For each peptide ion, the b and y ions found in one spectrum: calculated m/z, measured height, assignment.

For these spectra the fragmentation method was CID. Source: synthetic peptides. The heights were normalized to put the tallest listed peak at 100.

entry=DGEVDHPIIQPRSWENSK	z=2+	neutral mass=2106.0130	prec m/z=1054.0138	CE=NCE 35
|m/z|RelativeIntensity|ion|
|:-:|:-:|:-:|
|348.188|3.0|y3|
|622.823|2.0|y10(2+)|
|653.253|23.0|b6|
|663.310|1.0|y5|
|679.365|4.0|y11(2+)|
|727.891|16.0|y12(2+)|
|750.305|3.0|b7|
|796.421|100.0|y13(2+)|
|853.934|11.0|y14(2+)|
|863.389|10.0|b8|
|880.424|4.0|b15(2+)|
|903.468|9.0|y15(2+)|
|906.443|3.0|y7|
|937.445|9.0|b16(2+)|
|967.990|5.0|y16(2+)|
|976.473|22.0|b9|
|980.961|18.0|b17(2+)|
|996.500|40.0|y17(2+)|
|1003.496|35.0|y8|
|1104.532|19.0|b10|
|1131.554|16.0|y9|
|1244.638|15.0|y10|
|1357.686|10.0|b12|
|1444.718|2.0|b13|
|1454.775|52.0|y12|
|1591.834|2.0|y13|
|1759.840|3.0|b15|

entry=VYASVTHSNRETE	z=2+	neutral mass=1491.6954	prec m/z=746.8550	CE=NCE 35
|m/z|RelativeIntensity|ion|
|:-:|:-:|:-:|
|263.139|11.0|b2|
|334.176|6.0|b3|
|421.208|4.0|b4|
|436.696|2.0|y7(2+)|
|487.220|13.0|y8(2+)|
|520.277|6.0|b5|
|534.252|8.0|y4|
|536.755|8.0|y9(2+)|
|558.283|11.0|b10(2+)|
|580.271|33.0|y10(2+)|
|615.789|75.0|y11(2+)|
|621.324|3.0|b6|
|622.805|53.0|b11(2+)|
|648.295|18.0|y5|
|673.328|81.0|b12(2+)|
|697.321|37.0|y12(2+)|
|735.327|32.0|y6|
|758.383|8.0|b7|
|845.415|10.0|b8|
|872.386|63.0|y7|
|959.458|5.0|b9|
|973.433|100.0|y8|
|1072.502|22.0|y9|
|1115.559|3.0|b10|
|1159.534|20.0|y10|
|1230.571|19.0|y11|
|1244.602|2.0|b11|

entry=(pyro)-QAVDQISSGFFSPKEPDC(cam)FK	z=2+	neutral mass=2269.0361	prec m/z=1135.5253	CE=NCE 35
|m/z|RelativeIntensity|ion|
|:-:|:-:|:-:|
|397.172|12.0|b4|
|454.212|25.0|y3|
|525.230|34.0|b5|
|569.239|4.0|y4|
|638.314|53.0|b6|
|666.292|79.0|y5|
|725.346|21.0|b7|
|729.840|4.0|y12(2+)|
|773.356|5.0|y13(2+)|
|795.334|17.0|y6|
|802.883|1.0|b15(2+)|
|812.378|1.0|b8|
|816.872|9.0|y14(2+)|
|851.410|18.0|b16(2+)|
|869.400|3.0|b9|
|873.414|13.0|y15(2+)|
|908.923|1.0|b17(2+)|
|923.429|8.0|y7|
|937.443|54.0|y16(2+)|
|988.938|2.0|b18(2+)|
|994.957|15.0|y17(2+)|
|1016.468|9.0|b10|
|1020.482|100.0|y8|
|1044.491|4.0|y18(2+)|
|1062.473|2.0|b19(2+)|
|1080.009|1.0|y19(2+)|
|1107.514|57.0|y9|
|1163.537|3.0|b11|
|1250.569|3.0|b12|
|1254.582|33.0|y10|
|1401.651|12.0|y11|
|1458.672|25.0|y12|
|1545.704|20.0|y13|
|1604.759|43.0|b15|
|1632.736|40.0|y14|
|1745.820|5.0|y15|
|1816.839|16.0|b17|
|1976.870|1.0|b18|

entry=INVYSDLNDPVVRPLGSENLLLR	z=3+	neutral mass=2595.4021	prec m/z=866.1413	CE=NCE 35
|m/z|RelativeIntensity|ion|
|:-:|:-:|:-:|
|327.203|6.0|b3|
|490.266|3.0|b4|
|556.327|2.0|y10(2+)|
|577.298|2.0|b5|
|634.378|32.0|y11(2+)|
|683.912|6.0|y12(2+)|
|692.325|4.0|b6|
|733.446|2.0|y13(2+)|
|743.388|7.0|b13(2+)|
|757.457|8.0|y6|
|781.972|57.0|y14(2+)|
|791.915|4.0|b14(2+)|
|805.409|7.0|b7|
|839.486|21.0|y15(2+)|
|844.489|6.0|y7|
|848.457|15.0|b15(2+)|
|896.507|31.0|y16(2+)|
|901.510|4.0|y8|
|919.452|3.0|b8|
|920.484|2.0|b17(2+)|
|953.049|20.0|y17(2+)|
|1010.563|31.0|y18(2+)|
|1014.594|1.0|y9|
|1034.479|9.0|b9|
|1054.079|82.0|y19(2+)|
|1098.568|1.0|b20(2+)|
|1111.647|9.0|y10|
|1135.611|100.0|y20(2+)|
|1155.110|2.0|b21(2+)|
|1185.145|40.0|y21(2+)|
|1211.652|2.0|b22(2+)|
|1230.600|1.0|b11|
|1242.166|4.0|y22(2+)|
|1329.668|4.0|b12|

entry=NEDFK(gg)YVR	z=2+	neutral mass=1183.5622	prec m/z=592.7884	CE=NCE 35
|m/z|RelativeIntensity|ion|
|:-:|:-:|:-:|
|175.119|14.0|y1|
|244.093|40.0|b2|
|274.187|23.0|y2|
|340.198|2.0|y4(2+)|
|359.120|21.0|b3|
|374.667|9.0|b5(2+)|
|413.732|12.0|y5(2+)|
|437.251|62.0|y3|
|456.198|12.0|b6(2+)|
|471.246|23.0|y6(2+)|
|505.733|16.0|b7(2+)|
|506.188|14.0|b4|
|535.767|100.0|y7(2+)|
|679.389|44.0|y4|
|748.326|21.0|b5|
|826.457|46.0|y5|
|911.389|13.0|b6|
|941.484|97.0|y6|
|1010.458|29.0|b7|
|1070.526|3.0|y7|

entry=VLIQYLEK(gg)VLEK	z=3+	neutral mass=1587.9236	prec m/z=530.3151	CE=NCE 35
|m/z|RelativeIntensity|ion|
|:-:|:-:|:-:|
|213.160|7.0|b2|
|276.155|1.0|y2|
|389.239|2.0|y3|
|454.302|1.0|b4|
|486.790|2.0|y7(2+)|
|488.308|2.0|y4|
|568.322|2.0|y8(2+)|
|617.366|1.0|b5|
|632.351|7.0|y9(2+)|
|688.893|100.0|y10(2+)|
|730.446|2.0|y5|
|745.435|7.0|y11(2+)|
|859.488|2.0|y6|
|1135.636|1.0|y8|

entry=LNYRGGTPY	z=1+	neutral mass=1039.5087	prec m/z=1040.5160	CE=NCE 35
|m/z|RelativeIntensity|ion|
|:-:|:-:|:-:|
|380.182|3.0|y3|
|391.198|8.0|b3|
|547.299|100.0|b4|
|604.320|18.0|b5|
|650.326|20.0|y6|
|661.342|19.0|b6|
|762.389|58.0|b7|
|813.389|59.0|y7|
|859.442|58.0|b8|
|927.432|12.0|y8|

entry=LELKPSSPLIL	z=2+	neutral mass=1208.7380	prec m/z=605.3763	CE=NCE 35
|m/z|RelativeIntensity|ion|
|:-:|:-:|:-:|
|243.134|8.0|b2|
|245.186|5.0|y2|
|356.218|6.0|b3|
|426.745|4.0|b8(2+)|
|455.323|8.0|y4|
|483.287|26.0|b9(2+)|
|484.313|23.0|b4|
|539.829|100.0|b10(2+)|
|542.355|2.0|y5|
|548.834|2.0|y10(2+)|
|668.398|1.0|b6|
|726.440|9.0|y7|
|755.430|10.0|b7|
|854.535|4.0|y8|
|965.567|43.0|b9|
|967.619|12.0|y9|
|1078.651|4.0|b10|

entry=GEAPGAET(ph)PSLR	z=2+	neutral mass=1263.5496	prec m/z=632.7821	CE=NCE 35
|m/z|RelativeIntensity|ion|
|:-:|:-:|:-:|
|258.108|2.0|b3|
|355.161|2.0|b4|
|455.705|6.0|y8(2+)|
|472.288|9.0|y4|
|483.220|3.0|b6|
|504.232|100.0|y9(2+)|
|539.750|34.0|y10(2+)|
|604.271|4.0|y11(2+)|
|612.262|5.0|b7|
|653.302|3.0|y5|
|782.344|5.0|y6|
|910.403|2.0|y8|
|1007.456|8.0|y9|